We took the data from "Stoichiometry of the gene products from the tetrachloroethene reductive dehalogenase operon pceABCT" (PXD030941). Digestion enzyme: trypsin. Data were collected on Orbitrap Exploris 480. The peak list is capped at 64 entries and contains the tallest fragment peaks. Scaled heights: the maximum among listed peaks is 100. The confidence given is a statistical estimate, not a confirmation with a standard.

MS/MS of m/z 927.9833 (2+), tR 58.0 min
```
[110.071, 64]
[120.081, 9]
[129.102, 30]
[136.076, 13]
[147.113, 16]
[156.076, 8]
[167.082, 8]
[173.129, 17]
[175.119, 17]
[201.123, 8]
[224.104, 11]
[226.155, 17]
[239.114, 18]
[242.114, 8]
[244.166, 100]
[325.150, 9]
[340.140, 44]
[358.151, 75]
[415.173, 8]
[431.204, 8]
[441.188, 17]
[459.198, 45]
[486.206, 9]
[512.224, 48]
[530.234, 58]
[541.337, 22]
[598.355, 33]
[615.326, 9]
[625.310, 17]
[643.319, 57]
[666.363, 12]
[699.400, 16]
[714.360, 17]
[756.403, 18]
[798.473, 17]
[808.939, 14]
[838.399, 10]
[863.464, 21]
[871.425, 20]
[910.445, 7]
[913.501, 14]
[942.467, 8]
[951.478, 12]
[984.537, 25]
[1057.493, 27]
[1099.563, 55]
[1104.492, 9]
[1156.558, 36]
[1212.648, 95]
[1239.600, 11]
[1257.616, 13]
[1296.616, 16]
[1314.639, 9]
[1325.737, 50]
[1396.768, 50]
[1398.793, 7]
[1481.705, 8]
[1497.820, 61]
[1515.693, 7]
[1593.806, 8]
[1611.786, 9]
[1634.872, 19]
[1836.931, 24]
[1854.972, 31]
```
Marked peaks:
* 147.113 = y1 +K
* 244.166 = y2 +P
* 541.337 = y5 +PSI
* 598.355 = y6 +G
* 699.400 = y7 +T
* 798.473 = y8 +V
* 913.501 = y9 +D
* 984.537 = y10 +A
* 1099.563 = y11 +D
* 1212.648 = y12 +L
* 1325.737 = y13 +I
* 1396.768 = y14 +A
* 1497.820 = y15 +T
* 1634.872 = y16 +H
* 358.151 = b3 +GYH
* 459.198 = b4 +T
* 530.234 = b5 +A
* 643.319 = b6 +I
* 756.403 = b7 +L
* 871.425 = b8 +D
* 942.467 = b9 +A
* 1057.493 = b10 +D
* 1156.558 = b11 +V
* 1257.616 = b12 +T
* 1314.639 = b13 +G
* 1611.786 = b16 +PSI
* 129.102 = y1-H2O
* 226.155 = y2-H2O
* 808.939 = y16-H2O++
* 340.140 = b3-H2O
* 441.188 = b4-H2O
* 512.224 = b5-H2O
* 625.310 = b6-H2O
* 1239.600 = b12-H2O
* 1296.616 = b13-H2O
* 1593.806 = b16-H2O
* 431.204 = a4
* 615.326 = a6
* 173.129 = internal VT-CO
* 201.123 = internal VT
* 224.104 = internal GPS-H2O
* 239.114 = internal HT
* 242.114 = internal GPS
* 110.071 = imm H
* 136.076 = imm Y
Peptide candidates:
- GYHTAILDADVTGPSIPK: 99%
Elemental formula: C83H131N21O27
Theoretical neutral mass: 1853.9523 Da
Cleavages seen: 14 of 17
Precursor neutral mass: 1853.952 Da
Order taken from the database: G1-Y2, P14-I16